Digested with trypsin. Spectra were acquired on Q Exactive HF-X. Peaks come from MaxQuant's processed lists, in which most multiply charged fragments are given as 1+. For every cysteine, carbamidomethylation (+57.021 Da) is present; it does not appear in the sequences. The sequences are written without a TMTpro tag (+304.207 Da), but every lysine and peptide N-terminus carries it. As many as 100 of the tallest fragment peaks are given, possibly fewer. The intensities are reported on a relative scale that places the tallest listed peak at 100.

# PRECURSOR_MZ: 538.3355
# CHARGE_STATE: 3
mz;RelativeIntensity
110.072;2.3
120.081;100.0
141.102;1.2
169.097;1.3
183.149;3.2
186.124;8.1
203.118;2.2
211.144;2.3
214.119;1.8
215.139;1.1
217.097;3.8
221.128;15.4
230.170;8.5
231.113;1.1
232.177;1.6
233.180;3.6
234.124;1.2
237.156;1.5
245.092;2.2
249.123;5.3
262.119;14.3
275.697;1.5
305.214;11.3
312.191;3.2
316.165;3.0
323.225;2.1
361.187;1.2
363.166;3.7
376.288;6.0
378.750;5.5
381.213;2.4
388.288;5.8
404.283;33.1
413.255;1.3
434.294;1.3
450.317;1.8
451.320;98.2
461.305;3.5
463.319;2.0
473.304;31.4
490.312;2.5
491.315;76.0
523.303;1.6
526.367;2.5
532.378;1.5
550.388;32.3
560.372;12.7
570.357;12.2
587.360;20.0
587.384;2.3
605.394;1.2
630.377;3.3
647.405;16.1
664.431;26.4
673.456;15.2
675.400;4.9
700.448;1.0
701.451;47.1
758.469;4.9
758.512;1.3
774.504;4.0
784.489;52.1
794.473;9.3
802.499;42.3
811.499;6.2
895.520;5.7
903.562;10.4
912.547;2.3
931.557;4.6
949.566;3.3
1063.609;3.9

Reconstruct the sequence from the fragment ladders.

Since the precursor at m/z 538.3355 has charge 3+, its neutral mass is 1611.985 Da.

From the C-terminus, the y series, with water plus one proton (19.018) as its origin:
y1 451.320: +432.302 = K(+304.21)
y2 550.388: +99.068 = V
y3 664.431: +114.043 = N
y4 811.499: +147.068 = F
y5 912.547: +101.048 = T
From: last y ion; to: whole peptide (MH+); difference: 700.44 = residues not identified by this step

b-ion series, N-terminus onward, starting at 1.007 (a proton):
b1 404.283: +403.276 = V with the terminal +304.21
b2 491.315: +87.032 = S
b4 701.451: +210.136 = perhaps L/I + P (order unknown)
b5 802.499: +101.048 = T
b6 949.566: +147.067 = F
b7 1063.609: +114.043 = N
Remaining mass between the last b ion and MH+ - H2O: 531.37 = perhaps K(+304.21) + V (order unknown)

These singly charged ions give only part of the sequence: VS[210.136 Da]TFNVK.

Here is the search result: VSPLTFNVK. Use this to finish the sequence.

PL weighs 210.137, for the gap of 210.136.
Its calculated mass is 1611.985 Da, and the precursor gives 1611.985.

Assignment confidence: firm
Explained peaks:
- immonium F, 120.081
- y1, 451.320
- b2, 491.315
- b5-18, 784.489
- b4, 701.451
- b5, 802.499
- b1, 404.283
- y2, 550.388
- b2-18, 473.304
- y3, 664.431
- y3-17, 647.405
- TF-28 internal, 221.128
- a4, 673.456
- FN internal, 262.119
- a3, 560.372
- b3-18, 570.357
- intact tag, 305.214
- y4-17, 794.473
- NV-28 internal, 186.124
- y4, 811.499
- a1, 376.288
- y5-17, 895.520
- TF internal, 249.123
- b6-18, 931.557
- a5, 774.504
- b7, 1063.609
- TFN internal, 363.166
- b6, 949.566
- PLT internal, 312.191
- PL-28 internal, 183.149
- PL internal, 211.144
- y5, 912.547
- a2, 463.319
- NV internal, 214.119
- y2-18, 532.378
- y2(2+), 275.697
- y1-17, 434.294
- FNV internal, 361.187
- FN-28 internal, 234.124
- TF-18 internal, 231.113
- LT internal, 215.139